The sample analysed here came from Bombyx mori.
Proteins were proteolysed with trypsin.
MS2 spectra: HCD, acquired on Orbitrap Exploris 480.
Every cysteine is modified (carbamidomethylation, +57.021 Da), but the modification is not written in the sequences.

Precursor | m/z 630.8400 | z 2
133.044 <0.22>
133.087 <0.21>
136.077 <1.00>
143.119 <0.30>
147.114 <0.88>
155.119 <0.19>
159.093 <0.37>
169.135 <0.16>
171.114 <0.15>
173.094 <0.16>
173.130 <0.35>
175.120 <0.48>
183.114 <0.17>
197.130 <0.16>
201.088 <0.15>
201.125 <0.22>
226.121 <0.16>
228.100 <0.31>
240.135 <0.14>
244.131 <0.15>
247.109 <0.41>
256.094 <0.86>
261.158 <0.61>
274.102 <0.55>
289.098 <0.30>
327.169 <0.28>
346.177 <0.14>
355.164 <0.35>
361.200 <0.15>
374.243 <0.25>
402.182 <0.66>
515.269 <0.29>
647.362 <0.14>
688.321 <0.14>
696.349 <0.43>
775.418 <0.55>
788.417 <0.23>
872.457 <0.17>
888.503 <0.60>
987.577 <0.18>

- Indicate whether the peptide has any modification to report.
  No reportable modification.

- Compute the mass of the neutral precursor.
  Applying (m/z − 1.00728) × 2 yields 1259.665 Da.

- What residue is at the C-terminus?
  The residue is lysine (K).

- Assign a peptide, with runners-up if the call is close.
  DGTVLCQLINK - almost certain, 99%

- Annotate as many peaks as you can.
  {"133.044": "C(cam) immonium", "147.114": "y1", "244.131": "y2-NH3", "256.094": "b3-H2O", "261.158": "y2", "274.102": "b3", "355.164": "b4-H2O", "374.243": "y3", "402.182": "int(LCQ)", "515.269": "int(LCQL)", "775.418": "y6", "888.503": "y7", "987.577": "y8"}

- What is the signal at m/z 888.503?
  m/z 888.503 is due to y7, that is, the last 7 residues (LCQLINK), charge 1+.